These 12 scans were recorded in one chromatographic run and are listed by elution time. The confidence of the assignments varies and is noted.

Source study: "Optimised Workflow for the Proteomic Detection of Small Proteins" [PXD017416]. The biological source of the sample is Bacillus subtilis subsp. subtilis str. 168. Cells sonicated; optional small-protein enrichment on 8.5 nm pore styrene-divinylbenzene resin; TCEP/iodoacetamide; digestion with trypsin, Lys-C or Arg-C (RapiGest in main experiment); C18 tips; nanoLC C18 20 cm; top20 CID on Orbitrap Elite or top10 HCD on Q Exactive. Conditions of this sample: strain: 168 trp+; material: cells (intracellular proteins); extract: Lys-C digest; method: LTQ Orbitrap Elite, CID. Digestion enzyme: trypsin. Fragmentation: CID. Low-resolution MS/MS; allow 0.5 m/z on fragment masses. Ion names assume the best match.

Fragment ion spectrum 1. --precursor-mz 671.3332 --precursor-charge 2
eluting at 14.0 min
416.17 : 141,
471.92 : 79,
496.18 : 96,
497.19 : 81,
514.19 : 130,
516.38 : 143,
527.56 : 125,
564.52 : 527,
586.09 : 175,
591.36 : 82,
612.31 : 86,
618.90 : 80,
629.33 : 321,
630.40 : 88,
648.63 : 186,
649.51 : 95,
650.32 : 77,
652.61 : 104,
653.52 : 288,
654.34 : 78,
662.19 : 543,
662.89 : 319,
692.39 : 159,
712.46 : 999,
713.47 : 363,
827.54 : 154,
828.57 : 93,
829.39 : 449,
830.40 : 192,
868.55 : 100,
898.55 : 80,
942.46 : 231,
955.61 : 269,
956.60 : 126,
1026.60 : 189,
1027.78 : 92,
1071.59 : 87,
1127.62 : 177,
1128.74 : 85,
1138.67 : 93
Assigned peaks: y5 at 591.36 | y6 +T at 692.39 | y7 +H at 829.39 | y8 +I at 942.46 | y8^2+ at 471.92 | y9 +E at 1071.59 | y10^2+ +V at 586.09 | b5-17 at 496.18 | prec-18^2+ at 662.19 | y7 13C at 830.40
Matches:
1. GNVEIHTNAM[+57.0215]AK 0.65
2. another sequence or form 0.35

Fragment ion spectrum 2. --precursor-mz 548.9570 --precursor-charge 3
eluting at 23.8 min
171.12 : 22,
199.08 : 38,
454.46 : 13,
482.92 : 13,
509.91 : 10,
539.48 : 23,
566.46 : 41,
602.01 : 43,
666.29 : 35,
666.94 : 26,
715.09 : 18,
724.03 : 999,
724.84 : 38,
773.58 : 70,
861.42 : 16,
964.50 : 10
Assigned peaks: y10^2+ at 566.46 | y11^2+ +A at 602.01 | y12^2+ +E at 666.29 | y13^2+ +D at 724.03 | y14^2+ +V at 773.58 | b2 +VV at 199.08 | a2 at 171.12
Matches:
1. VVDEAIN[+0.9840]QVSSQRAK 0.35
2. VVDEAINQVSSQ[+0.9840]RAK 0.25
3. VVDEAINQ[+0.9840]VSSQRAK 0.25
4. another sequence or form 0.15

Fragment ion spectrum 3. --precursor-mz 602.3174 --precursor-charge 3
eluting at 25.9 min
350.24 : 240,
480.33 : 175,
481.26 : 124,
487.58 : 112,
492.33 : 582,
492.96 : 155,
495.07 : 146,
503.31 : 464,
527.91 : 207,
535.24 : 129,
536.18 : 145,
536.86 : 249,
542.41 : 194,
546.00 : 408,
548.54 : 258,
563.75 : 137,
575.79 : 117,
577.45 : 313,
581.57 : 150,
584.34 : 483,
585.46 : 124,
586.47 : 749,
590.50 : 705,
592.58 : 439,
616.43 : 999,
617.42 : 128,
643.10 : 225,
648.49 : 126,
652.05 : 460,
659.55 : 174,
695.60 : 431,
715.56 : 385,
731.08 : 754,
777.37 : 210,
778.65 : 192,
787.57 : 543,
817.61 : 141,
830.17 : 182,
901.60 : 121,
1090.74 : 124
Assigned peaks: y6 at 616.43 | y7 +V at 715.56 | y9 +GE at 901.60 | y10^2+ +S at 495.07 | y14^2+ at 695.60 | y15^2+ +A at 731.08 | y16^2+ +L at 787.57 | b7 at 659.55 | b9 +AS at 817.61 | b12^2+ +SGE at 546.00 | b18^2+ at 830.17 | y16-18^2+ at 778.65 | b12-18^2+ at 536.86 | b13-18^2+ at 586.47 | y5 or b6 at 503.31 | b14-18^2+ or y13-18^2+ at 643.10 | y13^2+ or b14^2+ at 652.05 | y6 13C at 617.42
Matches:
1. GSSLASRASSGEVLN[+0.9840]GLAK 0.90
Order not fixed by the main ion series: G1-S3, S6-R7, A8-S9, G11-E12, L14-A18

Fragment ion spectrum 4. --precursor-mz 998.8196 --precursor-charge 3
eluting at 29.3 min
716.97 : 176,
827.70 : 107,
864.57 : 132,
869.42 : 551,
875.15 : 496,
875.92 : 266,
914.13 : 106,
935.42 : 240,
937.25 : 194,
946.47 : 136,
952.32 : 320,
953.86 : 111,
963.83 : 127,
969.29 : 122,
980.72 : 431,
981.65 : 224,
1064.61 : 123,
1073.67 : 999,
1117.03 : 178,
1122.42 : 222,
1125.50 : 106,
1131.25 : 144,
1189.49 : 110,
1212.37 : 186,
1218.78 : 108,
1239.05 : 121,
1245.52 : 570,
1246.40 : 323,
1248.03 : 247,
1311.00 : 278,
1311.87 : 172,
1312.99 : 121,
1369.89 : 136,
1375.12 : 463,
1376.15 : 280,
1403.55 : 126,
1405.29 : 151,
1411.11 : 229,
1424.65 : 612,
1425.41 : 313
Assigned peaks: y18^2+ at 1073.67 | y19^2+ +D at 1131.25 | y21^2+ +AY at 1248.03 | y22^3+ +Q at 875.15 | y23^2+ +D at 1369.89 | y24^2+ +A at 1405.29 | y24^3+ at 937.25 | b20^2+ at 1117.03 | b23^2+ +QEM at 1311.00 | b24^2+ +Q at 1375.12 | b25^2+ +V at 1424.65 | b17^2+ or y16^2+ at 952.32 | b22^2+ or b12-18 at 1245.52
Matches:
1. ANADQAYDLETARARQ[+0.9840]QVTEQEMQVK 0.40
2. ANADQAYDLETARARQQ[+0.9840]VTEQEMQVK 0.35
3. ANADQAYDLETARARQQVTEQ[+0.9840]EMQVK 0.10
4. another sequence or form 0.15

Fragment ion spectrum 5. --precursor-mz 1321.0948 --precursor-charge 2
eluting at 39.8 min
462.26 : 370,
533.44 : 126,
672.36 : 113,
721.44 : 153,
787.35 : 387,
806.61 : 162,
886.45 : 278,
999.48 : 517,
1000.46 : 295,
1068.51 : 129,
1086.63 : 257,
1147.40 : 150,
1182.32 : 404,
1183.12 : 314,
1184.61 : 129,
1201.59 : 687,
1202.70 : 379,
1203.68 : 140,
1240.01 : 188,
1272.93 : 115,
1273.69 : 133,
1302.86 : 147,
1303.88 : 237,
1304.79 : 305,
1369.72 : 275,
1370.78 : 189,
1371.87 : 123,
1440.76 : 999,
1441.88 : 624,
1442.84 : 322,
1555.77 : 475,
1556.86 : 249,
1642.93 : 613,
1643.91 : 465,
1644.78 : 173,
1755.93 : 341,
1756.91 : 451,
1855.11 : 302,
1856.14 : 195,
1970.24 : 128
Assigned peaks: y4 at 462.26 | y5 +A at 533.44 | y7 +C[+57.0215]L at 806.61 | y12 at 1369.72 | y13 +A at 1440.76 | y14 +N[+0.9840] at 1555.77 | y15 +S at 1642.93 | y16 +I at 1755.93 | y17 +V at 1855.11 | y22^2+ at 1182.32 | b6 at 672.36 | b7 +D at 787.35 | b8 +V at 886.45 | b9 +I at 999.48 | b10 +S at 1086.63 | b11 +N[+0.9840] at 1201.59 | b10-18 at 1068.51 | b11-17 at 1184.61 | b9 13C at 1000.46 | b11 13C at 1202.70 | y12 13C at 1370.78 | y13 13C at 1441.88 | y14 13C at 1556.86 | y15 13C at 1643.91 | y16 13C at 1756.91 | y17 13C at 1856.14
Matches:
1. YDAANHDVISN[+0.9840]ASC[+57.0215]TTNC[+57.0215]LAPFAK 0.98
Order not fixed by the main ion series: Y1-D2, A3-H6, S13-N17, C18-L19, P21-K24

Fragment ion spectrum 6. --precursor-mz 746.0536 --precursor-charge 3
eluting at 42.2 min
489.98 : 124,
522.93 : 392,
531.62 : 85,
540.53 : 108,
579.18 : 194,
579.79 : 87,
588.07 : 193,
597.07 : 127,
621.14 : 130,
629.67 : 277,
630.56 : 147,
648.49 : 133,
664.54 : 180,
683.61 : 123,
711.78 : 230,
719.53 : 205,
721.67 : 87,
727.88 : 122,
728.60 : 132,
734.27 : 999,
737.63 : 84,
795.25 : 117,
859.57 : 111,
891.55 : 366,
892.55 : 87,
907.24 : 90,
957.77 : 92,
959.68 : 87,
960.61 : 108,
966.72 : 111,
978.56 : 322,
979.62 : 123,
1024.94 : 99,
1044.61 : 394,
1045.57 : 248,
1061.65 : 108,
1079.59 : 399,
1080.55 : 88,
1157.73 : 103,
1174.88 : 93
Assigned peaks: y6 at 648.49 | y7 +A at 719.53 | y9 +N[+0.9840]G at 891.55 | y10 +S at 978.56 | y10^2+ at 489.98 | y11 +T at 1079.59 | y11^2+ at 540.53 | y12^2+ +L at 597.07 | b9 at 1044.61 | b9^2+ at 522.93 | b10 +L at 1157.73 | b15^2+ at 795.25 | b16^2+ +E at 859.57 | b18^2+ +IT at 966.72 | y12-18^2+ at 588.07 | b11-18^2+ at 621.14 | b12-18^2+ at 664.54 | b17-18^2+ at 907.24 | b18-18^2+ at 957.77 | y9 13C at 892.55 | y10 13C at 979.62 | y11 13C at 1080.55
Matches:
1. AVIER[+0.9840]FNNVLTSN[+0.9840]GAEITGTK 0.35
2. AVIERFN[+0.9840]NVLTSN[+0.9840]GAEITGTK 0.25
3. AVIERFNN[+0.9840]VLTSN[+0.9840]GAEITGTK 0.20
4. another sequence or form 0.20

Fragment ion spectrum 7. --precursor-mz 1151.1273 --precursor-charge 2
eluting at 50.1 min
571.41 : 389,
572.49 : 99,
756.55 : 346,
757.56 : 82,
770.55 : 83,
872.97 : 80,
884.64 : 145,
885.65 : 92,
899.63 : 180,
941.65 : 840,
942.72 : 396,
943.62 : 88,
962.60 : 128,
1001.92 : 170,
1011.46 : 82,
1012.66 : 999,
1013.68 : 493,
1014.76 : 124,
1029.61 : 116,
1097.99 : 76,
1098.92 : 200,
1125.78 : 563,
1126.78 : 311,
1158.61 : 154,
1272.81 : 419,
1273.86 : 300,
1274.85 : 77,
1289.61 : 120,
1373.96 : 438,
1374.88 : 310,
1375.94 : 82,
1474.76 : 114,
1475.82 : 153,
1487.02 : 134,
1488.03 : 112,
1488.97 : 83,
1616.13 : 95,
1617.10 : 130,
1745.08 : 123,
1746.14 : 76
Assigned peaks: y5 at 571.41 | y6 +K[+57.0215] at 756.55 | y7 +Q at 884.64 | y8 +G at 941.65 | y9 +A at 1012.66 | y10 +I at 1125.78 | y11 +F at 1272.81 | y12 +T at 1373.96 | y13 +L at 1487.02 | y14 +E at 1616.13 | y15 +E at 1745.08 | y15^2+ at 872.97 | y18^2+ +SAV at 1001.92 | b10 at 1029.61 | b12 +FI at 1289.61 | b11-18 at 1158.61 | y5 13C at 572.49 | y6 13C at 757.56 | y7 13C at 885.65 | y8 13C at 942.72 | y9 13C at 1013.68 | y10 13C at 1126.78 | y11 13C at 1273.86 | y12 13C at 1374.88 | y13 13C at 1488.03 | y15 13C at 1746.14
Matches:
1. AIDSAVEELTFIAGQK[+57.0215]PVVTR 0.75
2. another sequence or form 0.25

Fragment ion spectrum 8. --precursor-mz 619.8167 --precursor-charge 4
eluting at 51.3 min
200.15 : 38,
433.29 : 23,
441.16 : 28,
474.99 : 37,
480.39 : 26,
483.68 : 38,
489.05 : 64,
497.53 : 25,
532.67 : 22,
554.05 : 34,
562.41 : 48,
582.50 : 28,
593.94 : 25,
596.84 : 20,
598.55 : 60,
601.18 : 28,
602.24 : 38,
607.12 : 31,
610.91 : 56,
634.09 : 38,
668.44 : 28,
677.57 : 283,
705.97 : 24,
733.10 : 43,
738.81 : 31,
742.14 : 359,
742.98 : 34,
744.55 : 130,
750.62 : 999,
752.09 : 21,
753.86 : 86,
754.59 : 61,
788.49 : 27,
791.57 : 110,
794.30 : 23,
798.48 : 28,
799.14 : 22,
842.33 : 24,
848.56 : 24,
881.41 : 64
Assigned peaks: y11^2+ at 677.57 | y12^2+ +E at 742.14 | y13^2+ +L at 798.48 | y19^3+ at 750.62 | b7 at 794.30 | b8 +S at 881.41 | b10^2+ +LE at 562.41 | b13^2+ +SAE at 705.97 | b15^2+ +RE at 848.56 | y19-18^3+ at 744.55 | a2 at 200.15
Matches:
1. NIIHGSD[+57.0215]SLESAEREINIFFK 0.40
2. NIIH[+57.0215]GSDSLESAEREINIFFK 0.30
3. another sequence or form 0.30

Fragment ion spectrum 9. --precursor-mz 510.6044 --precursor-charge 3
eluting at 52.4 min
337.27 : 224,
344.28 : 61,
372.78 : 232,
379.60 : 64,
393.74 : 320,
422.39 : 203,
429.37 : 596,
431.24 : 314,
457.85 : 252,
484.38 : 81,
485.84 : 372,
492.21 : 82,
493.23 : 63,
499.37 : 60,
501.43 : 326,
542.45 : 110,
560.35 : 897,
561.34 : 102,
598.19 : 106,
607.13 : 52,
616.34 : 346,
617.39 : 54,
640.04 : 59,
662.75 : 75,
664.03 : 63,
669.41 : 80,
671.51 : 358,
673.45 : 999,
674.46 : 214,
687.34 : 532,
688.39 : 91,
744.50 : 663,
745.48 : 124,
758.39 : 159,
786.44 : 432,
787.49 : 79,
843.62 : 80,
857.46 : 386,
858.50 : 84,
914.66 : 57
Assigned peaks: y3 +NLK[+57.0215] at 431.24 | y4 +E at 560.35 | y5 +I at 673.45 | y5^2+ at 337.27 | y6 +A at 744.50 | y6^2+ at 372.78 | y7 +V at 843.62 | y7^2+ at 422.39 | y8 +A at 914.66 | y8^2+ at 457.85 | y11^2+ +QAV at 607.13 | y12^2+ +E at 671.51 | b6 at 616.34 | b7 +A at 687.34 | b7^2+ at 344.28 | b8 +V at 786.44 | b8^2+ at 393.74 | b9 +A at 857.46 | b9^2+ at 429.37 | b10^2+ +I at 485.84 | b13^2+ +ENL at 664.03 | y4 13C at 561.34 | b6 13C at 617.39 | y5 13C at 674.46 | b7 13C at 688.39 | y6 13C at 745.48 | b8 13C at 787.49 | b9 13C at 858.50
Matches:
1. GMEQAVAVAIENLK[+57.0215] 0.35
2. GMEQAVAVAIE[+57.0215]NLK 0.25
3. another sequence or form 0.40

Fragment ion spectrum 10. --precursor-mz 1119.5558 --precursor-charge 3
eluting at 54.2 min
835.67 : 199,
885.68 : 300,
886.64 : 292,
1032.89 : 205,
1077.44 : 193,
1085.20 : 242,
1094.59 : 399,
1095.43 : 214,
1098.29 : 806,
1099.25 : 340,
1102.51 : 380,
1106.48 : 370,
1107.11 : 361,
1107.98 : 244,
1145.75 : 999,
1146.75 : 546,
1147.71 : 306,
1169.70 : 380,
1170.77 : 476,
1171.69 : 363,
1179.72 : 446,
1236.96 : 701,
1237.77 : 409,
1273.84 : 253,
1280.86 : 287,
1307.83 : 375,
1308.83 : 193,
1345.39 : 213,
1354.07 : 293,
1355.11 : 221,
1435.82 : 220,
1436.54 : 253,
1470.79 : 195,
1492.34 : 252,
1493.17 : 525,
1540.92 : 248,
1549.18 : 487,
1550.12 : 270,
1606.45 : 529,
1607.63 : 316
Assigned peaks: y7 at 885.68 | y10 +GIN at 1169.70 | y19^2+ at 1106.48 | b9 at 1145.75 | b10 +Q at 1273.84 | b18^2+ at 1094.59 | b20^2+ +GI at 1179.72 | b21^2+ +N at 1236.96 | b23^2+ +SF at 1354.07 | b25^2+ +YN at 1492.34 | b26^2+ +L at 1549.18 | y14^2+ or b14-18^2+ at 835.67 | b9 13C at 1146.75
Matches:
1. YNQLLRIEDQLAETAQ[+0.9840]YHGINSFYNLNK 0.25
2. YNQLLRIEDQLAETAQYHGIN[+0.9840]SFYNLNK 0.20
3. YNQLLRIEDQLAETAQYHGINSFYN[+0.9840]LNK 0.15
4. YNQLLRIEDQ[+0.9840]LAETAQYHGINSFYNLNK 0.05
5. another sequence or form 0.35

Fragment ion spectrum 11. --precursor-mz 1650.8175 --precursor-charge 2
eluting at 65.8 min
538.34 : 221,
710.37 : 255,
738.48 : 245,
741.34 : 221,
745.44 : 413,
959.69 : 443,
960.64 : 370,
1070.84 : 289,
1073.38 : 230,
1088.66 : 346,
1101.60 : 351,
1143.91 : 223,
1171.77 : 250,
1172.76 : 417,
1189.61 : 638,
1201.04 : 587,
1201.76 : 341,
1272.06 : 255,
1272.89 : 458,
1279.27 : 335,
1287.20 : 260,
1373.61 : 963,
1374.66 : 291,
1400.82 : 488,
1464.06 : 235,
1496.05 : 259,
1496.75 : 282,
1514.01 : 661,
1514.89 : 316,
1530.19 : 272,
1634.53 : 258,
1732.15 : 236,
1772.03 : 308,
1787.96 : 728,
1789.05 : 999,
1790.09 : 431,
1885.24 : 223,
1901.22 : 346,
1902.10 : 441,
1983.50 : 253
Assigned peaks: y6 at 745.44 | y8 +TI at 959.69 | y10 +LQ at 1201.04 | y11 +A at 1272.06 | y13 +EE at 1530.19 | y16 +GSN at 1787.96 | y17 +L at 1901.22 | y24^2+ at 1287.20 | y26^2+ +GD at 1373.61 | b13 at 1189.61 | b16 +PNL at 1514.01 | b19 +GSN at 1772.03 | y9-17 at 1070.84 | b6-18 at 538.34 | b8-18 at 710.37 | b12-17 at 1101.60 | b13-18 at 1171.77 | b13-17 at 1172.76 | b16-18 at 1496.05 | b16-17 at 1496.75 | b15 or y12 at 1400.82 | b16 13C at 1514.89 | y16 13C at 1789.05 | y17 13C at 1902.10
Matches:
1. GLNTAVGDEGGFAPNLGSNEEALQTIVEAIE[+57.0215]K 0.20
2. GLNTAVGDEGGFAPNLGSNEEALQTIVE[+57.0215]AIEK 0.20
3. another sequence or form 0.60

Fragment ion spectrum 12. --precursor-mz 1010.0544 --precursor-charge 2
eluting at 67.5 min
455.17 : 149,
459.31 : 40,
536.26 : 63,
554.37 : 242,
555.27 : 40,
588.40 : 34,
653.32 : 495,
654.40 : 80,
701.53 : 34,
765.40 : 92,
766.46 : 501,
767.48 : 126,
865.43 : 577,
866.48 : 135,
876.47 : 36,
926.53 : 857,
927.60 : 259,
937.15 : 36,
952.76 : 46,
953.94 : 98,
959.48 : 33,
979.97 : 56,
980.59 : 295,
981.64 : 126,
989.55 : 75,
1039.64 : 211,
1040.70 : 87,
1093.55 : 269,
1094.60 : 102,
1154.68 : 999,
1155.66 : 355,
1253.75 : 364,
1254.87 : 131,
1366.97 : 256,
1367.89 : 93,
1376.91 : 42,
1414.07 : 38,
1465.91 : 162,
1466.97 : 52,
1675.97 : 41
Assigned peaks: y4 at 459.31 | y5 +E at 588.40 | y6 +L at 701.53 | y8 +PQ at 926.53 | y9 +I at 1039.64 | y10 +D at 1154.68 | y11 +V at 1253.75 | y12 +L at 1366.97 | y13 +V at 1465.91 | b4 at 455.17 | b5 +V at 554.37 | b6 +V at 653.32 | b7 +L at 766.46 | b8 +V at 865.43 | b9 +D at 980.59 | b10 +I at 1093.55 | b5-18 at 536.26 | b5 13C at 555.27 | b6 13C at 654.40 | b7 13C at 767.48 | b8 13C at 866.48 | y8 13C at 927.60 | b9 13C at 981.64 | y9 13C at 1040.70 | b10 13C at 1094.60 | y10 13C at 1155.66 | y11 13C at 1254.87 | y12 13C at 1367.89 | y13 13C at 1466.97
Matches:
1. [+26.0157]-ELADVVLVDIPQLENPTK 0.90
Order not fixed by the main ion series: E1-D4, P11-Q12, N15-K18